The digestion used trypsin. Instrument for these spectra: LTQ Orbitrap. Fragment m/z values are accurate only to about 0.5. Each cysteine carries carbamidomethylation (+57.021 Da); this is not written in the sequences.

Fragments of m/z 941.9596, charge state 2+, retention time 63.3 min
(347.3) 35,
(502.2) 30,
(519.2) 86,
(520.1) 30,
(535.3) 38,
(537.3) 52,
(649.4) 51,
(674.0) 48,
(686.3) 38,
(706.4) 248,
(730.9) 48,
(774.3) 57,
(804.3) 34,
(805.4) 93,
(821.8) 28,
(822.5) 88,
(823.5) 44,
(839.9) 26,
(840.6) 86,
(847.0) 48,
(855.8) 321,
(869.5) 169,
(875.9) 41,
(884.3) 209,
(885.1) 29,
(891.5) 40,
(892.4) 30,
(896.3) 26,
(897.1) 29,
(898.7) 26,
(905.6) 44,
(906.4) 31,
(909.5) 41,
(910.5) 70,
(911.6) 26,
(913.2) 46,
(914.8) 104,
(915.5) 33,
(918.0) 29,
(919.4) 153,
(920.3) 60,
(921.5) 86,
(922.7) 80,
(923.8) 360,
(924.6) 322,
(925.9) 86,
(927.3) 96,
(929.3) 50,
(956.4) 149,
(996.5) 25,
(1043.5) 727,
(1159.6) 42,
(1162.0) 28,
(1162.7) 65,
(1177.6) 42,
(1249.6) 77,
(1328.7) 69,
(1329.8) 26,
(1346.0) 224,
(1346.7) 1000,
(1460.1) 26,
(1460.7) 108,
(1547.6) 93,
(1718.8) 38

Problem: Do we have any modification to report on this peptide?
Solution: Yes, the peptide bears a heavy SILAC label on K18.

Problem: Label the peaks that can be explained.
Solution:
1162.7  y11
1249.6  y12 +S
1346.7  y13 +P
674.0  y13^2+
1460.7  y14 +N
730.9  y14^2+
1547.6  y15 +S
774.3  y15^2+
855.8  y16^2+ +Y
891.5  y17^2+ +A
537.3  b5
921.5  b9
1328.7  y13-H2O
519.2  b5-H2O

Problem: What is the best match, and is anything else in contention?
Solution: TAYSNPSLSSYGNSTSIK(+6)
Confidence in the match: 99%

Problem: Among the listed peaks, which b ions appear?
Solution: b5 and b9.

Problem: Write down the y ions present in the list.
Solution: y11, y12, y13, y14, y15, y16 and y17.

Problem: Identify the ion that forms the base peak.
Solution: The signal at m/z 1346.7 corresponds to y13, namely the last 13 residues (PSLSSYGNSTSIK), charge 1+.